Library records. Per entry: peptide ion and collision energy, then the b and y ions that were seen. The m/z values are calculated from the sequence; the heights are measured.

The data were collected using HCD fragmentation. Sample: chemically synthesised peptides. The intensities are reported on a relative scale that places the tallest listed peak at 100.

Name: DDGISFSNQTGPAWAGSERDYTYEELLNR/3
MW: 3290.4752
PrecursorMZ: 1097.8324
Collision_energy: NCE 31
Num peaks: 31
175.119 57 y1
231.061 45 b2
288.083 86 b3
289.162 20 y2
401.167 24 b4
402.246 10 y3
488.199 12 b5
515.330 3 y4
635.267 7 b6
644.373 2 y5
722.299 4 b7
773.415 14 y6
872.910 21 y14^2
908.429 56 y15^2
936.479 29 y7
1001.469 52 y16^2
1036.987 41 y17^2
1037.526 4 y8
1046.454 21 b20^2
1085.514 95 y18^2
1114.024 100 y19^2
1122.470 5 b11
1164.548 92 y20^2
1178.509 6 b22^2
1200.589 14 y9
1228.578 37 y21^2
1285.599 58 y22^2
1329.115 35 y23^2
1402.649 48 y24^2
1446.165 66 y25^2
1502.707 8 y26^2

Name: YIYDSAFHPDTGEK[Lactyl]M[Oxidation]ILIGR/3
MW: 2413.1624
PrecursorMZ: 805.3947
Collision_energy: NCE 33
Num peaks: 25
175.119 11 y1
232.140 25 y2
277.155 54 b2
345.224 18 y3
440.218 2 b3
458.309 26 y4
459.776 2 y7^2
555.245 2 b4
571.393 14 y5
709.371 9 y12^2
718.428 8 y6
777.901 21 y13^2
851.435 4 y14^2
886.954 5 y15^2
918.544 6 y7
930.470 17 y16^2
987.983 17 y17^2
1069.515 63 y18^2
1104.608 7 y9
1126.057 6 y19^2
1205.656 14 y10
1320.683 8 y11
1417.736 100 y12
1554.794 7 y13
1701.863 3 y14

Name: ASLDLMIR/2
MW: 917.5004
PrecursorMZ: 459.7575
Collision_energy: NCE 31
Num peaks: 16
159.076 32 b2
175.119 25 y1
266.667 1 y4^2
272.160 2 b3
288.203 11 y2
324.181 1 y5^2
380.723 3 y6^2
387.187 5 b4
419.243 26 y3
424.239 1 y7^2
500.271 1 b5
532.328 58 y4
631.312 1 b6
647.354 100 y5
760.439 49 y6
847.471 14 y7

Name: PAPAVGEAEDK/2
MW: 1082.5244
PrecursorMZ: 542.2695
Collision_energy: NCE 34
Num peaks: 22
147.113 6 y1
169.097 72 b2
262.140 15 y2
266.150 2 b3
337.187 6 b4
374.180 1 y7^2
391.182 4 y3
409.698 1 y8^2
436.255 2 b5
458.225 100 y9^2
462.219 13 y4
493.743 5 y10^2
591.262 4 y5
622.320 1 b7
648.284 48 y6
693.357 1 b8
747.352 57 y7
818.389 44 y8
822.399 1 b9
915.442 94 y9
937.426 1 b10
986.479 13 y10

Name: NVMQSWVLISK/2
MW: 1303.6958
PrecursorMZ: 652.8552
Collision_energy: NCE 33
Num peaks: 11
147.113 84 y1
214.119 100 b2
234.145 51 y2
345.159 18 b3
347.229 25 y3
460.313 43 y4
559.381 15 y5
745.461 20 y6
832.493 50 y7
960.551 32 y8
1091.592 98 y9

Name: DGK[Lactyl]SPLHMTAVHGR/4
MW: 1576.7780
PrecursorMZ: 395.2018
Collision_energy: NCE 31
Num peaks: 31
173.056 17 b2
175.119 34 y1
185.103 86 y3^2
232.140 46 y2
234.638 1 y4^2
270.156 13 y5^2
303.489 30 y8^3
320.680 13 y6^2
341.184 9 y9^3
347.167 2 b9^3
369.199 69 y3
373.172 32 b3
373.534 65 y10^3
386.200 19 y7^2
402.545 100 y11^3
404.203 1 b7^2
454.730 65 y8^2
460.204 2 b4
468.268 13 y4
469.250 21 y12^3
488.258 8 y13^3
511.272 16 y9^2
539.305 19 y5
557.257 5 b5
559.798 19 y10^2
603.314 26 y11^2
640.353 47 y6
771.393 34 y7
807.400 3 b7
908.452 9 y8
1110.525 1 b10

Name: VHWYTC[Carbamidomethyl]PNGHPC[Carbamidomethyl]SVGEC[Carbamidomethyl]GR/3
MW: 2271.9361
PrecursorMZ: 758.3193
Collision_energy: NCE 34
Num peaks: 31
175.119 11 y1
232.140 2 y2
237.135 80 b2
392.171 9 y3
423.214 24 b3
511.213 9 y9^2
578.235 13 y5
579.743 2 y10^2
586.277 1 b4
608.253 2 y11^2
665.275 1 y12^2
677.304 5 y6
713.801 20 y13^2
764.336 11 y7
793.816 10 y14^2
844.340 12 y15^2
847.356 2 b6
848.361 2 b14^2
924.366 10 y8
925.872 14 y16^2
1018.912 20 y17^2
1021.409 100 b17^2
1021.419 100 y9
1115.473 2 b9
1158.478 7 y10
1215.499 6 y11
1252.532 1 b10
1329.542 2 y12
1426.595 18 y13
1586.626 3 y14
1687.673 2 y15

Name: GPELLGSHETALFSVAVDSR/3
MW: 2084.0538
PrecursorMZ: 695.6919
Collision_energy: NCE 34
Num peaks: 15
155.081 35 b2
175.119 63 y1
262.151 100 y2
284.124 36 b3
377.178 11 y3
397.208 18 b4
476.246 18 y4
547.283 73 y5
603.312 15 b12^2
646.352 49 y6
733.384 70 y7
880.452 66 y8
993.536 16 y9
1092.532 24 b11
1205.616 20 b12